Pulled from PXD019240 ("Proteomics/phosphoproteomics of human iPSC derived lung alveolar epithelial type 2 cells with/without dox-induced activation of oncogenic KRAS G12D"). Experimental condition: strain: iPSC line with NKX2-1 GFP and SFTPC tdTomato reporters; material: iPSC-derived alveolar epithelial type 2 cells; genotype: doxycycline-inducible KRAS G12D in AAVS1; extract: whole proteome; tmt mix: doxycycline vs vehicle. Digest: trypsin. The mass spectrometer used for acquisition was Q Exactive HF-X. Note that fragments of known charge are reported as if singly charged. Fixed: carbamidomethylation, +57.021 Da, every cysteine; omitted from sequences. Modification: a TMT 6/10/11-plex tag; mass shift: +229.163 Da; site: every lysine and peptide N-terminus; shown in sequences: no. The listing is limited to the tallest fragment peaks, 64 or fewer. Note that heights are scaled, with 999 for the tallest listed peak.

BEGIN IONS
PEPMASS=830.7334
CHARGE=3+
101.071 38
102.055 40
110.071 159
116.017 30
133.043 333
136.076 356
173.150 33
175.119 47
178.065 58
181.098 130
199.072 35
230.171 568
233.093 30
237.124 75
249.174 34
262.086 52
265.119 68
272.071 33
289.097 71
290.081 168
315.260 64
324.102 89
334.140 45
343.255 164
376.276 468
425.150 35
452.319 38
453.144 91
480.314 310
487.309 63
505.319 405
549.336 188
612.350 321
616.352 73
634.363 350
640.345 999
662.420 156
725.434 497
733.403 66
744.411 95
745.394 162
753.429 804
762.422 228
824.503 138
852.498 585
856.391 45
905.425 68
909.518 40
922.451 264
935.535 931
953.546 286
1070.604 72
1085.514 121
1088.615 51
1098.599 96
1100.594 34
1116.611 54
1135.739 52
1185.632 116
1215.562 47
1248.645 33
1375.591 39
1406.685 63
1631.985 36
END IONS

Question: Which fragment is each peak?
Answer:
376.276,y1
505.319,y2
634.363,y3
762.422,y4
922.451,y5
1085.514,y6
343.255,b1
480.314,b2
640.345,b3
753.429,b4
852.498,b5
953.546,b6
1116.611,b7
487.309,y2-H2O
616.352,y3-H2O
744.411,y4-H2O
745.394,y4-NH3
905.425,y5-NH3
935.535,b6-H2O
1098.599,b7-H2O
315.260,a1
452.319,a2
612.350,a3
725.434,a4
824.503,a5
1088.615,a7
237.124,internal TY-CO
262.086,internal CE-CO
265.119,internal TY
272.071,internal CE-H2O
289.097,internal CQ
290.081,internal CE
324.102,internal YC
425.150,internal TYC
453.144,internal YCE
101.071,Imm-Q
102.055,Imm-E
110.071,Imm-H
133.043,Imm-C(cam)
136.076,Imm-Y
230.171,whole tag

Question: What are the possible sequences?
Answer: LHCIVTYCEYCQEEK (confidence 99%)